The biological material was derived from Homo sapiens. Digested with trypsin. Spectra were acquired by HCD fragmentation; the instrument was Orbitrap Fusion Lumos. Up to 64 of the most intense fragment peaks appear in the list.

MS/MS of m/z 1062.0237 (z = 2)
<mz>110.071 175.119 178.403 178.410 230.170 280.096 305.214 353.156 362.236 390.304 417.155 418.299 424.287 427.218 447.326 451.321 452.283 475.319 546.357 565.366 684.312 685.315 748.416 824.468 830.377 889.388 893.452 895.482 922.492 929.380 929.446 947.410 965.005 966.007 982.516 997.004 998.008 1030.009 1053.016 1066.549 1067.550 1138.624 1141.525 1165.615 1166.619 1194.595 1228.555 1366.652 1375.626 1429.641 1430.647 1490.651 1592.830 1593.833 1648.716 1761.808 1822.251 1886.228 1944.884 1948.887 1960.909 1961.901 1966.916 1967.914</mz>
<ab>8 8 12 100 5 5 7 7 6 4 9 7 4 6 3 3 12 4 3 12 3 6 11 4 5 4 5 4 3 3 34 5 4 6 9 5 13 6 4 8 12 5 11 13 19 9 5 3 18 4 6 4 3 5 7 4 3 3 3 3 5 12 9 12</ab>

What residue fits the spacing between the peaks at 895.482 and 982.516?
Taking the difference yields 87.034, in agreement with serine (S), residue mass 87.032.

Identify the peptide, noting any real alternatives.
* (+304.21)-GLGTDFSPDVGYNGYTR [0.99]

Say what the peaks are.
m/z 175.119: y1
m/z 305.214: whole tag
m/z 362.236: b1
m/z 447.326: a2
m/z 475.319: b2
m/z 748.416: b5
m/z 830.377: y7
m/z 895.482: b6
m/z 929.446: y8
m/z 982.516: b7
m/z 1053.016: p-H2O++
m/z 1141.525: y10
m/z 1194.595: b9
m/z 1228.555: y11
m/z 1375.626: y12
m/z 1490.651: y13
m/z 1648.716: y15
m/z 1761.808: y16

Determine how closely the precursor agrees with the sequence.
The mass error is +1.7 ppm, as the calculated m/z is 1062.0219.

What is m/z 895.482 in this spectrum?
The ion b6 gives the peak at m/z 895.482; it corresponds to the first 6 residues (GLGTDF), charge 1+.

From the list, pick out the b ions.
b1, b2, b5, b6, b7 and b9.